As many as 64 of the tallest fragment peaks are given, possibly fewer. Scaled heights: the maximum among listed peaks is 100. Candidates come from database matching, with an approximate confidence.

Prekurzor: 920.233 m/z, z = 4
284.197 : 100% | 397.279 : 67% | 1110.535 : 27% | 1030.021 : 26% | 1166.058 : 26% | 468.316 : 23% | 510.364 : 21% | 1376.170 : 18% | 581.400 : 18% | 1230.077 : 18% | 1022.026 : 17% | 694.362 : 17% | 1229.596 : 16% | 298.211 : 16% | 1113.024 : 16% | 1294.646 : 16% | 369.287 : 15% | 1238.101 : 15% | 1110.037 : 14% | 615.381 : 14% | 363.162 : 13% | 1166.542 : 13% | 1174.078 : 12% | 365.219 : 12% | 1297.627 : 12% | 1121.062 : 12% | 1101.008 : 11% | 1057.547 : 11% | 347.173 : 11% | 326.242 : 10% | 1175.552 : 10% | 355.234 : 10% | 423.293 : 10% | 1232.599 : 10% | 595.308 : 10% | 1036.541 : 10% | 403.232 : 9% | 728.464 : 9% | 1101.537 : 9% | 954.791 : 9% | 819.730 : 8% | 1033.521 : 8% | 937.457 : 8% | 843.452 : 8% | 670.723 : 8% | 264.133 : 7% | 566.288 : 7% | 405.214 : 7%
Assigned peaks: y3 +FAK at 365.219, y5 +TE at 595.308, y8 +NEV at 937.457, y9 +V at 1036.541, y14²⁺ at 843.452, y17²⁺ +PFE at 1030.021, y18²⁺ +C(+57.02) at 1110.037, y19²⁺ +Q at 1174.078, y20²⁺ +Q at 1238.101, y21²⁺ +L at 1294.646, y22²⁺ +Y at 1376.170, b3 +ALV at 284.197, b4 +L at 397.279, b5 +I at 510.364, b6 +A at 581.400, b7 +F at 728.464, y18-NH3²⁺ at 1101.537, y20-NH3²⁺ at 1229.596, a4 at 369.287, int LIA at 298.211, int LVL at 326.242, int FAQ at 347.173, int IAFA at 403.232, int QYL at 405.214, y18²⁺ M+1 at 1110.535
Peptide candidates:
- ALVLIAFAQYLQQC(+57.02)PFEDHVK(+57.02)LVNEVTEFAK (confidence 35%)
- ALVLIAFAQYLQQC(+57.02)PFEDH(+57.02)VKLVNEVTEFAK (confidence 25%)
- ALVLIAFAQYLQQC(+57.02)PFED(+57.02)HVKLVNEVTEFAK (confidence 10%)
- anything else (confidence 30%)
Observed mass: 3676.903 Da

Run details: Species: Homo sapiens. Wound fluid proteins separated by gel; gel regions excised, reduced, alkylated, in-gel trypsin digested; retention time peptide standards spiked; nano-LC with trap column, 90 min gradient; Q Exactive HF data-dependent acquisition, label-free. Sample conditions: material: wound fluid; clinical group: fingertip amputation wound; treatment: silicone finger cap. The digestion used trypsin. Spectrometer: Q Exactive HF.